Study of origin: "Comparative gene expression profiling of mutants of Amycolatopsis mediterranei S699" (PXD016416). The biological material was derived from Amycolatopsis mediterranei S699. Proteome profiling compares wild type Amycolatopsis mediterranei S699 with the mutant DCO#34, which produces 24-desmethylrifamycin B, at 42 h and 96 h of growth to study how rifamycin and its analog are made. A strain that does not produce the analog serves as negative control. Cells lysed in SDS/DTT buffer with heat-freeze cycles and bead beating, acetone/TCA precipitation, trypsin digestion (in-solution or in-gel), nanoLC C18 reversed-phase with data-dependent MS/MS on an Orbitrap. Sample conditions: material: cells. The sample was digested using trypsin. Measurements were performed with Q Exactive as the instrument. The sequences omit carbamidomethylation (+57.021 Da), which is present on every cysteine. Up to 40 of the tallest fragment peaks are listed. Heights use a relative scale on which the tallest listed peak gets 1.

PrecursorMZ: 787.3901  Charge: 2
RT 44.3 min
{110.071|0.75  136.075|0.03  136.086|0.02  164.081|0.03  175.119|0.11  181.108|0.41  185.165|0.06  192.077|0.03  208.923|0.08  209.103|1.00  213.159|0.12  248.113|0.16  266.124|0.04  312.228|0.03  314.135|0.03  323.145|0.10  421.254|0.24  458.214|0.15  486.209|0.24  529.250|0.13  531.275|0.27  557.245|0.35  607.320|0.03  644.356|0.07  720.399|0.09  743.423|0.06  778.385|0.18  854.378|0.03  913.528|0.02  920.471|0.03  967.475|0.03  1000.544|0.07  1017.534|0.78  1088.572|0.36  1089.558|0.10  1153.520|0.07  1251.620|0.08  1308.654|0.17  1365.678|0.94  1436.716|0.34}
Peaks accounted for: imm H at 110.071, imm Y at 136.075, y1 at 175.119, a2 at 181.108, b2 at 209.103, b3-H2O at 248.113, b3 at 266.124, b4 at 323.145, y3 at 421.254, a5 at 458.214, b5 at 486.209, a6 at 529.250, b6 at 557.245, y5 at 607.320, y6 at 720.399, prec-H2O^2 at 778.385, b9 at 854.378, y9 at 1017.534, y10 at 1088.572, b12 at 1153.520, y12 at 1308.654, y13 at 1365.678, y14 at 1436.716
Proposed peptides:
* HAGGYAPAEIADVFR - 99%
Molecular formula: C71H104N20O21
Theoretical neutral mass: 1572.7685 Da
Cleavages seen: 10 of 14
From protein: 6-phosphogluconate dehydrogenase, decarboxylating (RAM_02020, A0A9R0NQT7)
Position in protein: 207-221
Precursor neutral mass: 1572.766 Da
Likely co-fragmented peptide: IVVQTSEAEETTASGLVIPDTAK/3 at m/z 787.08, with b2 at 213.159, b3 at 312.228, y5 at 531.275, y6 at 644.356, y7 at 743.423, y9 at 913.528